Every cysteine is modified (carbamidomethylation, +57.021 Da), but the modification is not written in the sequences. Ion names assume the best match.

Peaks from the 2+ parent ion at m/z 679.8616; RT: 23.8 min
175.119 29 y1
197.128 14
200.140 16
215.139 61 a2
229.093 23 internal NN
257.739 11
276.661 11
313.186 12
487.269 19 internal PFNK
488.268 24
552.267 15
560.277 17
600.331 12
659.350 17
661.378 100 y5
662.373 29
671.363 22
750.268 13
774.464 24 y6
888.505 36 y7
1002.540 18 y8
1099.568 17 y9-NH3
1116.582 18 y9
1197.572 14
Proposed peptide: EINNNLPFNKR
Estimated confidence: 0.99
Elemental formula: C59H95N19O18; Calculated monoisotopic mass: 1357.7102 Da; Explained intensity: 60%; Neutral mass: 1357.709 Da

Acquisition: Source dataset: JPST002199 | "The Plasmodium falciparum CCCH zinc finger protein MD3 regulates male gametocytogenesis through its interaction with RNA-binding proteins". The study asks how the CCCH zinc finger protein MD3 controls male gametocyte development in Plasmodium falciparum. Proximity labelling (BioID) of MD3 in gametocytes, followed by mass spectrometry of the biotinylated proteins, was used to map its interaction network. BioID proximity labelling in gametocytes, streptavidin enrichment of biotinylated proteins, then LC-MS/MS proteomics. Sample details: organism: Plasmodium falciparum. Proteolysis was carried out with trypsin. Fragmentation by HCD.